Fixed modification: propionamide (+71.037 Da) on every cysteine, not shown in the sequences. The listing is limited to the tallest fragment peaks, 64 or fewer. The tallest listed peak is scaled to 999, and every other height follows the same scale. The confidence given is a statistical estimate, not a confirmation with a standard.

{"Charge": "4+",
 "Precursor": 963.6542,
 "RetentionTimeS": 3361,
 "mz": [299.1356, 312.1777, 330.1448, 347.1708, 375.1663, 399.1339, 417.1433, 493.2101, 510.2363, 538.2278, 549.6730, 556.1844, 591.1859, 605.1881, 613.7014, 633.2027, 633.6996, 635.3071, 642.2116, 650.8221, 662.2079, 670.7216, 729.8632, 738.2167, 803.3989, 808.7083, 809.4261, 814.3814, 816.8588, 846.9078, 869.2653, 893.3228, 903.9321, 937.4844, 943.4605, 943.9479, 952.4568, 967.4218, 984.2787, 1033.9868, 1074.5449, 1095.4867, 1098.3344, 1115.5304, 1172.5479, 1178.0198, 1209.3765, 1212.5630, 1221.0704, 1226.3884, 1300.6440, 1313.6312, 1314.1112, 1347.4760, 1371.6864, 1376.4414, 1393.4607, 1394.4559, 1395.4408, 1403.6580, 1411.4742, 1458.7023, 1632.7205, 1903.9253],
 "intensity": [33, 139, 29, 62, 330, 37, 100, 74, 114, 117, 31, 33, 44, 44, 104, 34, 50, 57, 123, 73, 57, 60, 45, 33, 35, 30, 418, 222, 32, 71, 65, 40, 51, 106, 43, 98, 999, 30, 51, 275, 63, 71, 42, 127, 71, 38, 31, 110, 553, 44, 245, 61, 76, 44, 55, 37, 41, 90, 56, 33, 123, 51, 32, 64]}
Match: DGPM[Oxidation]CM[Oxidation]MDNQGGAPNYYPNSFSAPEHQPSALEHR
P(correct): 65%
Runners-up: DGPM[Oxidation]CMM[Oxidation]DNQGGAPNYYPNSFSAPEHQPSALEHR - 30%
Annotation, assuming the first: 952.46 = y17²⁺, 1221.07 = y21²⁺, 809.43 = y7, 375.17 = int PNY, 1033.99 = y18²⁺, 1300.64 = y11, 814.38 = y21³⁺, 312.18 = y2, 1115.53 = y19²⁺, 1411.47 = b13, 538.23 = int PNYY, 1212.56 = y21-NH3²⁺, 937.48 = y8, 417.14 = b4, 943.95 = y17-NH3²⁺, 1394.46 = b13-NH3, 650.82 = y11²⁺, 1172.55 = y20²⁺, 846.91 = y15²⁺, 869.27 = b7, 1903.93 = y17, 1074.54 = y9, 1313.63 = y24²⁺, 635.31 = y17³⁺, 1371.69 = y12, 903.93 = y16²⁺, 984.28 = b8, 1458.70 = y13, 729.86 = y13²⁺, 591.19 = b5, 1347.48 = b13-CH4SO, 1226.39 = b10, 943.46 = y17-H2O²⁺, 1098.33 = b9, 1393.46 = b13-H2O, 399.13 = b4-H2O, 803.40 = y14²⁺, 299.14 = int PNS, 738.22 = b6, 1209.38 = b10-NH3

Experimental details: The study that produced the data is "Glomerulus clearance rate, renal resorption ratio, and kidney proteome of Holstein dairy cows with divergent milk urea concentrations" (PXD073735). The sample material stems from Bos taurus. Sample details: strain: German Holstein; material: kidney cortex and medulla; medium: total mixed ration, 15% crude protein. Proteins were subjected to digestion with trypsin. The mass spectrometer used for acquisition was Q Exactive HF.